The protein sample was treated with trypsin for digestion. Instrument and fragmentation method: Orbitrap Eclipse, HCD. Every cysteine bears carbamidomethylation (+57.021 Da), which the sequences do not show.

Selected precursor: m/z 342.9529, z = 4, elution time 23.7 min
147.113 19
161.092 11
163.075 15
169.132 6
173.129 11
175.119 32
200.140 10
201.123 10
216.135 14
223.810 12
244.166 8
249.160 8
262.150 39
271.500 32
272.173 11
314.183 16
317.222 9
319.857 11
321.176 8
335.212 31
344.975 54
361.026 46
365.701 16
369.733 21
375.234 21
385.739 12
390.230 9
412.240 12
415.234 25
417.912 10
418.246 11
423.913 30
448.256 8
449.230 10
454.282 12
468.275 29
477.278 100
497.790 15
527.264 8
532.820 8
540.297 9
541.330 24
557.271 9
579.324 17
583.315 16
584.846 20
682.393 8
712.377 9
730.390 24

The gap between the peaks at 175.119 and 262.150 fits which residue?
Here the gap is 87.031, a match for serine (S) with its residue mass of 87.032.

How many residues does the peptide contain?
The peptide is 12 residues long.

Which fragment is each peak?
a2 173.129; y1 175.119; b2 201.123; SK internal 216.135; b6+++ 223.810; y2 262.150; b6++ 335.212; y3 375.234; y10+++ 390.230; y11+++ 423.913; y8-H2O++ 468.275; y8++ 477.278; b9++ 497.790; y9-NH3++ 532.820; y9++ 541.330; PRPVE internal 579.324; y10++ 584.846; y6-H2O 682.393

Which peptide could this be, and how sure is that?
VTSKPRPVELSR [99%]

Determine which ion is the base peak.
m/z 477.278: y8++, the last 8 residues (PRPVELSR), charge 2+.

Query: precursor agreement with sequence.
Against the calculated m/z of 342.9544, the error is -4.4 ppm.

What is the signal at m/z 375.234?
At m/z 375.234 the ion is y3, which denotes the last 3 residues (LSR), charge 1+.

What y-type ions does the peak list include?
y1, y2, y3, y8, y9, y10 and y11.